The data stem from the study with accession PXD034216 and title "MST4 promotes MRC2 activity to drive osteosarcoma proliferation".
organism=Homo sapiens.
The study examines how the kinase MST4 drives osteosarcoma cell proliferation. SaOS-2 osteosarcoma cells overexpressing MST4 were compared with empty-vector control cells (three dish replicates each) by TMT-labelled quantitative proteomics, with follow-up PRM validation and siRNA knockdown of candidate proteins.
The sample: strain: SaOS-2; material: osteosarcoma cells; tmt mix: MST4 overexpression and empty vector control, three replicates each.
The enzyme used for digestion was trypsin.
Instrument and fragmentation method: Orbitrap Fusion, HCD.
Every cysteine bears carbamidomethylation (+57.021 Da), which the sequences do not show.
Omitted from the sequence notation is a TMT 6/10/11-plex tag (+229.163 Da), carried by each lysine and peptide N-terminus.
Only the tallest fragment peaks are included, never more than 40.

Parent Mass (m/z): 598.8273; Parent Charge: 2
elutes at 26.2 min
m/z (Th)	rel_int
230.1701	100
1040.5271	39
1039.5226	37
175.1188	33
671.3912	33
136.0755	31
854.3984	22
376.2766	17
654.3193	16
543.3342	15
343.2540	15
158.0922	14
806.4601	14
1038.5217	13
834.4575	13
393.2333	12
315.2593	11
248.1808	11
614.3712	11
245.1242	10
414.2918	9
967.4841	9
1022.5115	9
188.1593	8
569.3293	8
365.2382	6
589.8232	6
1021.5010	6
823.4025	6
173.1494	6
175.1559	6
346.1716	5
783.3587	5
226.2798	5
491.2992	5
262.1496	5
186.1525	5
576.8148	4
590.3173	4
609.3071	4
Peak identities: y1 175.1188, y2 262.1496, y6 654.3193, y7 783.3587, y8 854.3984, b1 343.2540, b2 414.2918, b3 543.3342, b4 614.3712, b5 671.3912, b6 834.4575, y1-NH3 158.0922, y2-NH3 245.1242, y3-NH3 346.1716, a1 315.2593, a6 806.4601, precursor-H2O 2+ 589.8232, precursor-NH3 2+ 590.3173, imm(Y) 136.0755, whole tag 230.1701
Sequence: LAEAGYTSR (secure)
Modified residues: only the fixed ones | Elemental formula: C49[13C]4H86N13[15N]O17 | Calculated mass: 1195.6400 Da | Mass error: +0.0 ppm | Matched intensity: 63% | Cleavages seen: 8 of 8 | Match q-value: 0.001 | From protein: ATP-dependent RNA helicase DHX8 (DHX8, Q14562) | Residues: 602-610 | Precursor neutral mass: 1195.640 Da | Termini: one end was not made by the enzyme | Order taken from the database: none